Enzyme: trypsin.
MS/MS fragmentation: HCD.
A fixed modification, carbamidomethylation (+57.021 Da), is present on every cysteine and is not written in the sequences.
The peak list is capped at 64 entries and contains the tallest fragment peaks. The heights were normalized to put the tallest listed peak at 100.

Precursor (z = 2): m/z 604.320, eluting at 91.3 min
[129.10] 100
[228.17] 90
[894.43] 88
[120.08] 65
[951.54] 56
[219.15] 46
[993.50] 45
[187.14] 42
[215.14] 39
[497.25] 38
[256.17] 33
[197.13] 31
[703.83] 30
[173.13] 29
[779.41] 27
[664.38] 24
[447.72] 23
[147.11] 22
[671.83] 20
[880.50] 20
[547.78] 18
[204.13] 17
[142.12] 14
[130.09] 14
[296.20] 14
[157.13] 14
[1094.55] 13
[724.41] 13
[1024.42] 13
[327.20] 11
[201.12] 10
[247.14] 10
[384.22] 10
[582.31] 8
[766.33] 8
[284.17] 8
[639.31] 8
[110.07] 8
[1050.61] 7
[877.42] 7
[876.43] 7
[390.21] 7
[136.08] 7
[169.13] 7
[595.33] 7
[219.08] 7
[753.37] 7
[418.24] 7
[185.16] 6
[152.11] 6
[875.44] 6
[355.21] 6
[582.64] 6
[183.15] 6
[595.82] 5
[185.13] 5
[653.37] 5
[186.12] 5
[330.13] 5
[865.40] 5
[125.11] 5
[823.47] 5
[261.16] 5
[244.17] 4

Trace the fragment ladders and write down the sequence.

Precursor at m/z 604.320 and 2+, hence neutral mass 1206.625 Da.

y series, read from the C-terminus, beginning at water plus a proton (19.018):
y1 147.11: +128.09 = K
y3 418.24: +271.13 = a gap, perhaps D + R
y5 664.38: +246.14 = a gap, perhaps F + V
y6 779.41: +115.03 = D
y7 894.43: +115.02 = a mass that would fit D
y8 993.50: +99.07 = V
y9 1094.55: +101.05 = T
Last y ion to MH+: 113.08 = L/I

That gives LTV{115.02}D{246.14}{271.13}K; these steps do not settle the rest. Each L may be isoleucine.

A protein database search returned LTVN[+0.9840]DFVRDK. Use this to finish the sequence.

N[+0.9840] accounts for the 115.02 gap (calc. 115.027).
FV accounts for the 246.14 gap (calc. 246.137).
RD accounts for the 271.13 gap (calc. 271.128).
Calculated mass 1206.624 Da; observed 1206.625 Da.

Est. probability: 0.99
Annotation:
* 120.08 = immonium F
* 129.10 = y(1)-H2O
* 130.09 = y(1)-NH3
* 147.11 = y(1)
* 173.13 = TV-CO internal
* 187.14 = a(2)
* 197.13 = b(2)-H2O
* 201.12 = TV internal
* 215.14 = b(2)
* 219.15 = FV-CO internal
* 247.14 = FV internal
* 296.20 = b(3)-H2O
* 330.13 = VN[+0.9840]D internal
* 390.21 = y(6) 2+
* 418.24 = y(3)
* 447.72 = y(7) 2+
* 497.25 = y(8) 2+
* 547.78 = y(9) 2+
* 664.38 = y(5)
* 779.41 = y(6)
* 876.43 = y(7)-H2O
* 894.43 = y(7)
* 993.50 = y(8)
* 1094.55 = y(9)